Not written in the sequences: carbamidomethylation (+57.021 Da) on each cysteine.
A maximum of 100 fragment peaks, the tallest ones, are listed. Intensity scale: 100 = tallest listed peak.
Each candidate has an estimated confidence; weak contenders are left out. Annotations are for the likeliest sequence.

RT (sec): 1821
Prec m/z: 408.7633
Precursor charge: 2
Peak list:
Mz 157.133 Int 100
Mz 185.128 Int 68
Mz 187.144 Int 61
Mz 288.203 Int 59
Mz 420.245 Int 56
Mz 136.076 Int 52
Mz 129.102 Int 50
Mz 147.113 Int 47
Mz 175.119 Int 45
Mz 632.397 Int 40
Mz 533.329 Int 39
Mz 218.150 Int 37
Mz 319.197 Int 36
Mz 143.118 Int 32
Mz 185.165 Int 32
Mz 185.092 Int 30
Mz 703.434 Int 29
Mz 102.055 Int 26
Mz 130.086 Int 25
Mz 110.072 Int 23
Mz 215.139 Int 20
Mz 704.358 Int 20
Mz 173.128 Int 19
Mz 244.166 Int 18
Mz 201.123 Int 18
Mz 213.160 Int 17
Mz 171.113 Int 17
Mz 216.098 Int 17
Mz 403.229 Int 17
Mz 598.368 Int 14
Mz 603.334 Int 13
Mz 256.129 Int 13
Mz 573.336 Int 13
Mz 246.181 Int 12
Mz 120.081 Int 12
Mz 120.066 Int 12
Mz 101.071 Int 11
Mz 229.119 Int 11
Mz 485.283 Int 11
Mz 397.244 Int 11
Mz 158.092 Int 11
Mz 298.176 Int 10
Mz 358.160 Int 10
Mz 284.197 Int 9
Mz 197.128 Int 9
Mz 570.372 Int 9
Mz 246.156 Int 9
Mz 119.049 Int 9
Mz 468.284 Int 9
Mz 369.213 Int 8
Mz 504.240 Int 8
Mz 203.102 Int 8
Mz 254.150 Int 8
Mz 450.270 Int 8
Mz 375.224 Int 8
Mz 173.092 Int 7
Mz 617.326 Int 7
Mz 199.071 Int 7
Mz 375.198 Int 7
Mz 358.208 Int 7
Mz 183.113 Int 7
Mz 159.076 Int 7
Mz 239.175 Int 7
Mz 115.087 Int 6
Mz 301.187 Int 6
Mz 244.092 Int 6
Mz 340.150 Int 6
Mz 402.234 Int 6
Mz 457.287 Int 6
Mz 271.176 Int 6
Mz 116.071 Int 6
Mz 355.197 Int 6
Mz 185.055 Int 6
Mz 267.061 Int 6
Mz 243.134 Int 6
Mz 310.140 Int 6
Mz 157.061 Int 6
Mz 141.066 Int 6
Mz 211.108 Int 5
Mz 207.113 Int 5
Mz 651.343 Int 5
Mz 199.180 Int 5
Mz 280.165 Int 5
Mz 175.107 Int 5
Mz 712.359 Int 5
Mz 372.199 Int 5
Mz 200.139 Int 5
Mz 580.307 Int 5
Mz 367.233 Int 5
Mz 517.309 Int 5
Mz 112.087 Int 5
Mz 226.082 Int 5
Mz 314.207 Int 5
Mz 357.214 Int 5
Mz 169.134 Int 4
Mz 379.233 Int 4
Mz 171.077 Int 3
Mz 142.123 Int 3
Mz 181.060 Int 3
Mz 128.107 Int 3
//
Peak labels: 147.113: y1 +K; 218.150: y2 +A; 319.197: y3 +T; 420.245: y4 +T; 533.329: y5 +I; 632.397: y6 +V; 703.434: y7 +A; 185.128: b2 +LA; 284.197: b3 +V; 129.102: y1-H2O; 130.086: y1-NH3; 200.139: y2-H2O; 201.123: y2-NH3; 301.187: y3-H2O; 402.234: y4-H2O; 157.133: a2; 314.207: internal VIT
Assignment: LAVITTAK
Conf.: 0.99
Modifications: none
Precursor mass error: +0.5 ppm
Share of listed intensity explained: 37%
Backbone bonds with an ion: 7 of 7
Precursor neutral mass: 815.512 Da
Residues the ladder does not order: none

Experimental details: Sample organism: Synechococcus elongatus PCC 7942 = FACHB-805. Experimental condition: strain: PCC 7942; material: isolated thylakoid membranes; genotype: wild type; medium: BG11; treatment: growth light (40 µmol photons m-2 s-1); time: 14 days. The sample was digested using trypsin. Instrument for these spectra: Q Exactive.